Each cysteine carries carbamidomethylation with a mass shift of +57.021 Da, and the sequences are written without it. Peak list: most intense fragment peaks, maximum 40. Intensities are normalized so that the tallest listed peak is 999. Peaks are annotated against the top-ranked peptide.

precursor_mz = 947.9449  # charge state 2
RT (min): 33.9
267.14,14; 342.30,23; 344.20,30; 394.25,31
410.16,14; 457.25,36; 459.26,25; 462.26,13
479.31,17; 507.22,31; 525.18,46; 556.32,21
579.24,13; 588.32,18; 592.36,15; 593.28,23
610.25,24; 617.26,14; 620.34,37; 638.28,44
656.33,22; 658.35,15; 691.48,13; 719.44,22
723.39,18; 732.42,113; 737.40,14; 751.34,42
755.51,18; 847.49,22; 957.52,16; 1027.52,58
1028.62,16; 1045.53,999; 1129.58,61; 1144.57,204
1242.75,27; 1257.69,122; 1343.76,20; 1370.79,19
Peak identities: 459.26 y4; 588.32 y5 +E; 732.42 y7 +GS; 847.49 y8 +D; 1045.53 y10 +PT; 1144.57 y11 +V; 1257.69 y12 +L; 410.16 b3 +MYD; 525.18 b4 +D; 638.28 b5 +L; 751.34 b6 +L; 1027.52 y10-H2O; 507.22 b4-H2O; 267.14 a2; 610.25 a5; 1028.62 y10-H2O iso1
Sequences that fit:
* MYDDLLVPTDGSEAVNR (confidence 0.99)
Formula: C80H127N21O30S
Monoisotopic mass: 1893.8778 Da
Mass error: -1.4 ppm
Cleavages seen: 9 of 16
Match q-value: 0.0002
Observed mass: 1893.875 Da

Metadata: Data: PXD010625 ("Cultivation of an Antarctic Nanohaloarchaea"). Experimental condition: run type: fraction series; organism: Candidatus Nanohaloarchaeum antarcticus with Halorubrum lacusprofundi (enrichment co-culture); material: cells (whole cell protein extract); extract: SDS-PAGE gel slice, in-gel trypsin digest; fraction: gel slice below 52 kDa. Peptides were produced with trypsin as the protease. Spectra from Orbitrap Fusion Lumos. The fragment scans are low resolution (about ±0.5 m/z).